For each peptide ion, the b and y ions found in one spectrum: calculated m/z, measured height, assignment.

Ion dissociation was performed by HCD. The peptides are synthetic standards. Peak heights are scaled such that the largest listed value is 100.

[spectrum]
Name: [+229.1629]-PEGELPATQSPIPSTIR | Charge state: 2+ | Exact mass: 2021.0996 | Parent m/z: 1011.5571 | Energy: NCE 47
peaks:
175.119 60 <y1>
288.203 12 <y2>
389.251 7 <y3>
456.266 51 <b2>
476.283 2 <y4>
513.287 43 <b3>
573.336 22 <y5>
642.330 100 <b4>
686.420 1 <y6>
755.414 48 <b5>
783.472 8 <y7>
852.466 6 <b6>
870.504 4 <y8>
923.504 7 <b7>
998.563 2 <y9>
1024.551 3 <b8>
1099.611 2 <y10>
1152.610 2 <b9>
1267.700 5 <y12>
1380.785 2 <y13>

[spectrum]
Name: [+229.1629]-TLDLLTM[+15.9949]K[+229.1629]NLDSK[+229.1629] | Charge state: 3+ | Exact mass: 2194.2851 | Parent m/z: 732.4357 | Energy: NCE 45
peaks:
331.218 27 <b1>
376.276 13 <y1>
444.302 11 <b2>
463.308 52 <y2>
559.329 100 <b3>
578.335 12 <y3>
581.863 3 <y6^2+>
672.413 34 <b4>
691.419 7 <y4>
785.497 18 <b5>
805.462 10 <y5>
886.545 7 <b6>
1162.720 2 <y6>
1820.024 1 <b12>

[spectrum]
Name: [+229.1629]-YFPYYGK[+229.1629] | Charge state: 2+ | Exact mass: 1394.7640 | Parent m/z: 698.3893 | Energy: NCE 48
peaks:
376.276 18 <y1>
393.234 100 <b1>
433.297 36 <y2>
540.302 23 <b2>
596.361 23 <y3>
637.355 2 <b3>
759.424 9 <y4>
800.418 1 <b4>
856.477 10 <y5>
1003.545 1 <y6>

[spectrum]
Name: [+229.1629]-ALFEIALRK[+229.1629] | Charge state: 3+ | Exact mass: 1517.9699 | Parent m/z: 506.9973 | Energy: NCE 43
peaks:
266.692 3 <y2^2+>
301.207 48 <b1>
323.234 4 <y3^2+>
358.753 5 <y4^2+>
376.276 63 <y1>
414.291 60 <b2>
415.295 71 <y5^2+>
479.816 5 <y6^2+>
532.377 3 <y2>
553.350 12 <y7^2+>
561.360 51 <b3>
572.358 7 <b8^2+>
609.892 19 <y8^2+>
690.402 100 <b4>
716.498 6 <y4>
803.486 21 <b5>
829.582 4 <y5>
874.524 12 <b6>
958.625 4 <y6>
987.608 4 <b7>
1105.693 5 <y7>

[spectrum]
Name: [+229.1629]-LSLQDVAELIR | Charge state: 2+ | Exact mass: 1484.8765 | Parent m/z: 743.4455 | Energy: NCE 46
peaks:
175.119 100 <y1>
288.203 13 <y2>
343.254 49 <b1>
401.287 35 <y3>
430.286 54 <b2>
530.330 5 <y4>
543.370 32 <b3>
601.367 9 <y5>
671.429 16 <b4>
700.435 53 <y6>
786.456 98 <b5>
815.462 6 <y7>
885.524 17 <b6>
943.521 3 <y8>
956.561 14 <b7>
1056.605 3 <y9>
1085.604 9 <b8>
1143.637 8 <y10>

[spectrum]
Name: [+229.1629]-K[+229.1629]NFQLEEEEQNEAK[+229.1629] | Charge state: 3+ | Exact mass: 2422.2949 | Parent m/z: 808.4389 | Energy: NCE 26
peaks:
376.276 14 <y1>
424.773 3 <b3^2+>
447.313 23 <y2>
488.803 14 <b4^2+>
545.345 11 <b5^2+>
576.355 14 <y3>
609.866 20 <b6^2+>
674.387 20 <b7^2+>
690.398 23 <y4>
738.909 23 <b8^2+>
803.430 100 <b9^2+>
818.457 14 <y5>
867.459 20 <b10^2+>
924.481 9 <b11^2+>
947.500 11 <y6>
989.002 14 <b12^2+>
1024.521 6 <b13^2+>
1076.542 6 <y7>
1205.585 6 <y8>
1334.627 3 <y9>

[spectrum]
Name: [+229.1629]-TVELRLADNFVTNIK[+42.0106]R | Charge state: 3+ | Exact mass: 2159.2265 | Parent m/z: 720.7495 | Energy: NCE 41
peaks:
175.119 100 <y1>
331.218 24 <b1>
345.224 14 <y2>
414.761 14 <b5^2+>
430.286 34 <b2>
458.309 10 <y3>
559.329 72 <b3>
564.335 68 <b8^2+>
572.352 23 <y4>
621.356 38 <b9^2+>
672.413 27 <b4>
673.399 60 <y5>
694.890 39 <b10^2+>
744.918 29 <y12^2+>
772.468 33 <y6>
794.948 13 <b12^2+>
801.460 18 <y13^2+>
851.970 20 <b13^2+>
1033.579 61 <y8>
1219.643 14 <y10>